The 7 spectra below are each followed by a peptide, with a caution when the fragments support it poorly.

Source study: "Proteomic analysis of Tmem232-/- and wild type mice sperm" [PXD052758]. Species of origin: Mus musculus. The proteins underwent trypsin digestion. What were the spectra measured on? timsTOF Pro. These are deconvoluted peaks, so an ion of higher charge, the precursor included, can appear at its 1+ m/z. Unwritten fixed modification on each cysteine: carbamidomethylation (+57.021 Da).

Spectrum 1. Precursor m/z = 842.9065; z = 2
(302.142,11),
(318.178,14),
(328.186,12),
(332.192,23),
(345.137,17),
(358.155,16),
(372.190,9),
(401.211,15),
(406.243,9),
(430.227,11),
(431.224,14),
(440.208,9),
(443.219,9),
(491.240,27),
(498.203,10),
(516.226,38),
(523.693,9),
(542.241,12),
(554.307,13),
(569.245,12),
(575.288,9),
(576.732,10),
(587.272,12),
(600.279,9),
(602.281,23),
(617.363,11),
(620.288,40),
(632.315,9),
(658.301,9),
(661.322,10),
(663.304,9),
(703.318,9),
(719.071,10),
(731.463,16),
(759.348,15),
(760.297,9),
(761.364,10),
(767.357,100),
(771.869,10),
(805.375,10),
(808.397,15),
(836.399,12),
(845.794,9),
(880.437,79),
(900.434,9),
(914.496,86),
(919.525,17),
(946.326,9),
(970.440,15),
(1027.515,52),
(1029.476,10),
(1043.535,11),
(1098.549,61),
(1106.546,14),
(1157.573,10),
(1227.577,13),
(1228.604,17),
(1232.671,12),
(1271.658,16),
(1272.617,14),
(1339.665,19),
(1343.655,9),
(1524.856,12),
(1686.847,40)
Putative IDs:
1. AAN(+0.98)SLEAFIFETQDK - almost certain, 98%
Observed mass: 1683.798 Da
Fragment ions:
(302.142,11) ?,
(318.178,14) ?,
(328.186,12) ?,
(332.192,23) ?,
(345.137,17) b4,
(358.155,16) ?,
(372.190,9) y3-H2O,
(401.211,15) ?,
(406.243,9) ?,
(430.227,11) ?,
(431.224,14) ?,
(440.208,9) b5-H2O,
(443.219,9) ?,
(491.240,27) y4,
(498.203,10) ?,
(516.226,38) ?,
(523.693,9) ?,
(542.241,12) ?,
(554.307,13) ?,
(569.245,12) ?,
(575.288,9) ?,
(576.732,10) ?,
(587.272,12) b6,
(600.279,9) ?,
(602.281,23) y5-H2O,
(617.363,11) ?,
(620.288,40) y5,
(632.315,9) ?,
(658.301,9) b7,
(661.322,10) ?,
(663.304,9) ?,
(703.318,9) ?,
(719.071,10) ?,
(731.463,16) ?,
(759.348,15) ?,
(760.297,9) ?,
(761.364,10) ?,
(767.357,100) y6,
(771.869,10) y13 2+,
(805.375,10) b8,
(808.397,15) ?,
(836.399,12) ?,
(845.794,9) ?,
(880.437,79) y7,
(900.434,9) b9-H2O,
(914.496,86) ?,
(919.525,17) ?,
(946.326,9) ?,
(970.440,15) ?,
(1027.515,52) y8,
(1029.476,10) ?,
(1043.535,11) ?,
(1098.549,61) y9,
(1106.546,14) ?,
(1157.573,10) ?,
(1227.577,13) y10,
(1228.604,17) ?,
(1232.671,12) ?,
(1271.658,16) ?,
(1272.617,14) ?,
(1339.665,19) ?,
(1343.655,9) ?,
(1524.856,12) ?,
(1686.847,40) ?

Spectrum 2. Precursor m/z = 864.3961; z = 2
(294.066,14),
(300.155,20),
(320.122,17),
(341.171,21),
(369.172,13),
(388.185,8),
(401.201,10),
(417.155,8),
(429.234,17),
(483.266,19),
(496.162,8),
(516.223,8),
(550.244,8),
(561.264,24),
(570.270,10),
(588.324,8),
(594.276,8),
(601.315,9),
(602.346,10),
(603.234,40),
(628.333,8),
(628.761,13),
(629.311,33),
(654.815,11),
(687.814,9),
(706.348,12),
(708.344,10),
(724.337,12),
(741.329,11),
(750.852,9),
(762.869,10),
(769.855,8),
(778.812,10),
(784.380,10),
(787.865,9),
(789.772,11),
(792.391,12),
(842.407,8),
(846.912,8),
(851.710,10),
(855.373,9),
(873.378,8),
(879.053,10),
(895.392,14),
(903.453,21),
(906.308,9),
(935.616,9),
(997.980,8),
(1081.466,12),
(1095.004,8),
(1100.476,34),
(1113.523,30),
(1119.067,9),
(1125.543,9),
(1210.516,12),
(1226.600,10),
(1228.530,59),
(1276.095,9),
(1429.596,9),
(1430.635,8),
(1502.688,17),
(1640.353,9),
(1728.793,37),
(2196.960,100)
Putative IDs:
1. VEASIEPERNPEGDW - highly likely, 90%
Observed mass: 1726.778 Da
Fragment ions:
(294.066,14) ?,
(300.155,20) b3,
(320.122,17) y2,
(341.171,21) ?,
(369.172,13) b4-H2O,
(388.185,8) ?,
(401.201,10) internal-EASI,
(417.155,8) ?,
(429.234,17) ?,
(483.266,19) ?,
(496.162,8) ?,
(516.223,8) ?,
(550.244,8) y9 2+,
(561.264,24) ?,
(570.270,10) ?,
(588.324,8) ?,
(594.276,8) ?,
(601.315,9) a6,
(602.346,10) ?,
(603.234,40) y5,
(628.333,8) ?,
(628.761,13) ?,
(629.311,33) b6,
(654.815,11) ?,
(687.814,9) ?,
(706.348,12) ?,
(708.344,10) b7-H2O,
(724.337,12) ?,
(741.329,11) y13-H2O 2+,
(750.852,9) ?,
(762.869,10) ?,
(769.855,8) ?,
(778.812,10) ?,
(784.380,10) ?,
(787.865,9) ?,
(789.772,11) ?,
(792.391,12) ?,
(842.407,8) ?,
(846.912,8) ?,
(851.710,10) ?,
(855.373,9) y7-H2O,
(873.378,8) y7,
(879.053,10) ?,
(895.392,14) ?,
(903.453,21) ?,
(906.308,9) ?,
(935.616,9) ?,
(997.980,8) ?,
(1081.466,12) y9-H2O,
(1095.004,8) ?,
(1100.476,34) ?,
(1113.523,30) ?,
(1119.067,9) ?,
(1125.543,9) b10,
(1210.516,12) y10-H2O,
(1226.600,10) ?,
(1228.530,59) y10,
(1276.095,9) ?,
(1429.596,9) ?,
(1430.635,8) ?,
(1502.688,17) ?,
(1640.353,9) ?,
(1728.793,37) ?,
(2196.960,100) ?

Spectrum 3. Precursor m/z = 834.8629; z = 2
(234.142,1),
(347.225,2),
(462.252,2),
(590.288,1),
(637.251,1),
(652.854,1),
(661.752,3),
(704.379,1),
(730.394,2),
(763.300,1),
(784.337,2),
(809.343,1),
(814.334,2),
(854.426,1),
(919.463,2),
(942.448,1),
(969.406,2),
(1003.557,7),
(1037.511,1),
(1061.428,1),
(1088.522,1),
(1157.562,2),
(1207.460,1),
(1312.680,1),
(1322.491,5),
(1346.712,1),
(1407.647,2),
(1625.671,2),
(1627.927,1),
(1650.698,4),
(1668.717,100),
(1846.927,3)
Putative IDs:
1. TCGFDFSGALEDISK + a sodium ion in place of a proton (+21.982 Da) (site open) - about even, 40%
2. another sequence or form - about even, 60%
Observed mass: 1667.711 Da
Fragment ions:
(234.142,1) y2,
(347.225,2) y3,
(462.252,2) y4,
(590.288,1) ?,
(637.251,1) ?,
(652.854,1) ?,
(661.752,3) ?,
(704.379,1) ?,
(730.394,2) ?,
(763.300,1) ?,
(784.337,2) y14 2+,
(809.343,1) ?,
(814.334,2) ?,
(854.426,1) y8,
(919.463,2) ?,
(942.448,1) ?,
(969.406,2) ?,
(1003.557,7) ?,
(1037.511,1) ?,
(1061.428,1) ?,
(1088.522,1) y10,
(1157.562,2) ?,
(1207.460,1) b11,
(1312.680,1) ?,
(1322.491,5) b12,
(1346.712,1) ?,
(1407.647,2) y13,
(1625.671,2) ?,
(1627.927,1) ?,
(1650.698,4) ?,
(1668.717,100) p,
(1846.927,3) ?

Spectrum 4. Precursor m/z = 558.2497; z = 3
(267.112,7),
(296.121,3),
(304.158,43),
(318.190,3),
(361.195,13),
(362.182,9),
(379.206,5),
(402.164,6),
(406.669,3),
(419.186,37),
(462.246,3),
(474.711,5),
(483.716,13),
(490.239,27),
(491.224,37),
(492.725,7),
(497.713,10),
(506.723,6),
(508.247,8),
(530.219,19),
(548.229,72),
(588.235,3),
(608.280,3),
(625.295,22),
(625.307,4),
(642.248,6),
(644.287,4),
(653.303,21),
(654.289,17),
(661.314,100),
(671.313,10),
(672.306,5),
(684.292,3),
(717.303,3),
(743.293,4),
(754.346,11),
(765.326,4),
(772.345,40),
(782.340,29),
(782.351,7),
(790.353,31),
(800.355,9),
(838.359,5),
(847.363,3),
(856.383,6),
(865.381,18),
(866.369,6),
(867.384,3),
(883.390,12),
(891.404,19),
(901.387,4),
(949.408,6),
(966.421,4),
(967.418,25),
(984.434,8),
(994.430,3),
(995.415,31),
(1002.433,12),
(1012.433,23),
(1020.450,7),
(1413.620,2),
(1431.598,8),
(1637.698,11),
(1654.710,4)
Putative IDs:
1. QLHEYE(-18.01)TELEDER - more likely than not, 80%
2. QLHEYET(-18.01)ELEDER - less likely, 5%
Too few site-determining ions to place the modification firmly.
Observed mass: 1671.727 Da
Fragment ions for the first candidate:
(267.112,7) ?,
(296.121,3) ?,
(304.158,43) y2,
(318.190,3) ?,
(361.195,13) b3-H2O,
(362.182,9) b3-NH3,
(379.206,5) b3,
(402.164,6) y3-NH3,
(406.669,3) ?,
(419.186,37) y3,
(462.246,3) ?,
(474.711,5) ?,
(483.716,13) ?,
(490.239,27) b4-H2O,
(491.224,37) b4-NH3,
(492.725,7) ?,
(497.713,10) b8-H2O 2+,
(506.723,6) b8 2+,
(508.247,8) b4,
(530.219,19) y4-H2O,
(548.229,72) y4,
(588.235,3) ?,
(608.280,3) ?,
(625.295,22) ?,
(625.307,4) ?,
(642.248,6) ?,
(644.287,4) y5-NH3,
(653.303,21) b5-H2O,
(654.289,17) b5-NH3,
(661.314,100) y5,
(671.313,10) b5,
(672.306,5) ?,
(684.292,3) ?,
(717.303,3) ?,
(743.293,4) ?,
(754.346,11) a6,
(765.326,4) b6-NH3,
(772.345,40) y6-H2O,
(782.340,29) ?,
(782.351,7) b6,
(790.353,31) y6,
(800.355,9) ?,
(838.359,5) ?,
(847.363,3) ?,
(856.383,6) ?,
(865.381,18) b7-H2O,
(866.369,6) b7-NH3,
(867.384,3) ?,
(883.390,12) b7,
(891.404,19) y7,
(901.387,4) ?,
(949.408,6) ?,
(966.421,4) ?,
(967.418,25) ?,
(984.434,8) y8-H2O,
(994.430,3) b8-H2O,
(995.415,31) b8-NH3,
(1002.433,12) y8,
(1012.433,23) b8,
(1020.450,7) ?,
(1413.620,2) ?,
(1431.598,8) y11,
(1637.698,11) ?,
(1654.710,4) ?

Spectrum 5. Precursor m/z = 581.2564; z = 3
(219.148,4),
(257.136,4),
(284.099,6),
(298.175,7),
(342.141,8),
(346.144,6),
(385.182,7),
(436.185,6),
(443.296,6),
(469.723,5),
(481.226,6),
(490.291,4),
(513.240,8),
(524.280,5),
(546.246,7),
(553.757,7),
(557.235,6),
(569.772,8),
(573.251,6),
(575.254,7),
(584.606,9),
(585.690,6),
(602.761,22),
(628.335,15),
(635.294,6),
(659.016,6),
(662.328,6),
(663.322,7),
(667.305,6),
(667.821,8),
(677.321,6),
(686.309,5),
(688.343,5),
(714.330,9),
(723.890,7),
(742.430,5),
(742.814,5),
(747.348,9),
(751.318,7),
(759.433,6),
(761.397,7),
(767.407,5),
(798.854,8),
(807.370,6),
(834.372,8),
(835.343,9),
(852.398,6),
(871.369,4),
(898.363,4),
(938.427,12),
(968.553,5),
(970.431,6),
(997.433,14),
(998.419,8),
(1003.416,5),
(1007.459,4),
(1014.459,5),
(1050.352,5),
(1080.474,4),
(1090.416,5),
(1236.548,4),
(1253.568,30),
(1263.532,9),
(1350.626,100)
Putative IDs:
1. DEFPDLSSHNNHMAK - more likely than not, 75%
2. another sequence or form - less likely, 25%
Observed mass: 1740.747 Da
Fragment ions:
(219.148,4) ?,
(257.136,4) ?,
(284.099,6) ?,
(298.175,7) ?,
(342.141,8) ?,
(346.144,6) ?,
(385.182,7) ?,
(436.185,6) ?,
(443.296,6) ?,
(469.723,5) y8 2+,
(481.226,6) ?,
(490.291,4) ?,
(513.240,8) y9 2+,
(524.280,5) ?,
(546.246,7) ?,
(553.757,7) ?,
(557.235,6) ?,
(569.772,8) y10 2+,
(573.251,6) ?,
(575.254,7) p-H2O 3+,
(584.606,9) ?,
(585.690,6) ?,
(602.761,22) ?,
(628.335,15) ?,
(635.294,6) ?,
(659.016,6) ?,
(662.328,6) ?,
(663.322,7) ?,
(667.305,6) y12-NH3 2+,
(667.821,8) ?,
(677.321,6) ?,
(686.309,5) ?,
(688.343,5) ?,
(714.330,9) y6,
(723.890,7) ?,
(742.430,5) ?,
(742.814,5) ?,
(747.348,9) ?,
(751.318,7) ?,
(759.433,6) ?,
(761.397,7) ?,
(767.407,5) ?,
(798.854,8) ?,
(807.370,6) ?,
(834.372,8) y7-NH3,
(835.343,9) ?,
(852.398,6) ?,
(871.369,4) ?,
(898.363,4) ?,
(938.427,12) y8,
(968.553,5) ?,
(970.431,6) ?,
(997.433,14) ?,
(998.419,8) ?,
(1003.416,5) ?,
(1007.459,4) y9-H2O,
(1014.459,5) ?,
(1050.352,5) ?,
(1080.474,4) ?,
(1090.416,5) ?,
(1236.548,4) y11-NH3,
(1253.568,30) y11,
(1263.532,9) ?,
(1350.626,100) y12

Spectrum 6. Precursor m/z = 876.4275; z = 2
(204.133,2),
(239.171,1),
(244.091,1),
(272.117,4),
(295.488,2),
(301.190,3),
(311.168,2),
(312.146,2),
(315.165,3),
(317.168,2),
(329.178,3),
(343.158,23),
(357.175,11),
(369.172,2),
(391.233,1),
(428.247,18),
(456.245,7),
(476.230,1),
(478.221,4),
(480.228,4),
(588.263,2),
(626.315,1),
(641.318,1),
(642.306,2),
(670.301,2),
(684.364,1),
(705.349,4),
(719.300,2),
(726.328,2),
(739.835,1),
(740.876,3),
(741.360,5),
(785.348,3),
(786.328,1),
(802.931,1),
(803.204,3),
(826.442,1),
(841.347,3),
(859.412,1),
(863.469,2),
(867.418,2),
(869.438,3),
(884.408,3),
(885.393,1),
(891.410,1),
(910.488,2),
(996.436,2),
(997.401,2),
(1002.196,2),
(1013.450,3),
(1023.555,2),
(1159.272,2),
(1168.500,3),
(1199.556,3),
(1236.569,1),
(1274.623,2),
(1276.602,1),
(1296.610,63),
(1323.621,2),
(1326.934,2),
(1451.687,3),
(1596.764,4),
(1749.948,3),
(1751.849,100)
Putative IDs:
1. VGDAIPSVEVFEGEPGK plus a sodium ion in place of a proton (+21.982 Da), site not determined - highly likely, 90%
Observed mass: 1750.840 Da
Fragment ions:
(204.133,2) y2,
(239.171,1) ?,
(244.091,1) internal-GDA,
(272.117,4) ?,
(295.488,2) ?,
(301.190,3) y3,
(311.168,2) ?,
(312.146,2) ?,
(315.165,3) a4,
(317.168,2) ?,
(329.178,3) ?,
(343.158,23) b4,
(357.175,11) internal-GDAI,
(369.172,2) ?,
(391.233,1) ?,
(428.247,18) a5,
(456.245,7) b5,
(476.230,1) ?,
(478.221,4) ?,
(480.228,4) ?,
(588.263,2) ?,
(626.315,1) ?,
(641.318,1) ?,
(642.306,2) ?,
(670.301,2) ?,
(684.364,1) ?,
(705.349,4) y13 2+,
(719.300,2) ?,
(726.328,2) ?,
(739.835,1) ?,
(740.876,3) y14 2+,
(741.360,5) ?,
(785.348,3) y7,
(786.328,1) ?,
(802.931,1) ?,
(803.204,3) ?,
(826.442,1) ?,
(841.347,3) ?,
(859.412,1) ?,
(863.469,2) ?,
(867.418,2) p-H2O 2+,
(869.438,3) ?,
(884.408,3) y8,
(885.393,1) ?,
(891.410,1) ?,
(910.488,2) ?,
(996.436,2) y9-NH3,
(997.401,2) ?,
(1002.196,2) ?,
(1013.450,3) y9,
(1023.555,2) ?,
(1159.272,2) ?,
(1168.500,3) ?,
(1199.556,3) y11,
(1236.569,1) ?,
(1274.623,2) ?,
(1276.602,1) ?,
(1296.610,63) y12,
(1323.621,2) ?,
(1326.934,2) ?,
(1451.687,3) b14,
(1596.764,4) ?,
(1749.948,3) ?,
(1751.849,100) p

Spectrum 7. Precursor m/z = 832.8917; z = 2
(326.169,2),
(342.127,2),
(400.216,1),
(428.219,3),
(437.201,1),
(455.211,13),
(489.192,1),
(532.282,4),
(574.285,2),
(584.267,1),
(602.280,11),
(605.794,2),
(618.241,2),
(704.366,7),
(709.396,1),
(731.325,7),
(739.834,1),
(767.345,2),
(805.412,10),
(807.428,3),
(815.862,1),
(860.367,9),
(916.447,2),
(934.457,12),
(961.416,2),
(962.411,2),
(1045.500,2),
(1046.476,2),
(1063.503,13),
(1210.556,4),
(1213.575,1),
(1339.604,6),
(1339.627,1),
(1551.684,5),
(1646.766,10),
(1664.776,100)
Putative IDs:
1. (+26.02)-LGEEFEETTADNRK - more likely than not, 70%
2. another sequence or form - less likely, 30%
Observed mass: 1663.769 Da
Fragment ions:
(326.169,2) b3,
(342.127,2) ?,
(400.216,1) ?,
(428.219,3) ?,
(437.201,1) b4-H2O,
(455.211,13) b4,
(489.192,1) ?,
(532.282,4) y4,
(574.285,2) a5,
(584.267,1) b5-H2O,
(602.280,11) b5,
(605.794,2) y10 2+,
(618.241,2) ?,
(704.366,7) y6,
(709.396,1) ?,
(731.325,7) b6,
(739.834,1) ?,
(767.345,2) ?,
(805.412,10) y7,
(807.428,3) ?,
(815.862,1) ?,
(860.367,9) b7,
(916.447,2) y8-H2O,
(934.457,12) y8,
(961.416,2) b8,
(962.411,2) ?,
(1045.500,2) y9-H2O,
(1046.476,2) y9-NH3,
(1063.503,13) y9,
(1210.556,4) y10,
(1213.575,1) ?,
(1339.604,6) y11,
(1339.627,1) ?,
(1551.684,5) ?,
(1646.766,10) ?,
(1664.776,100) p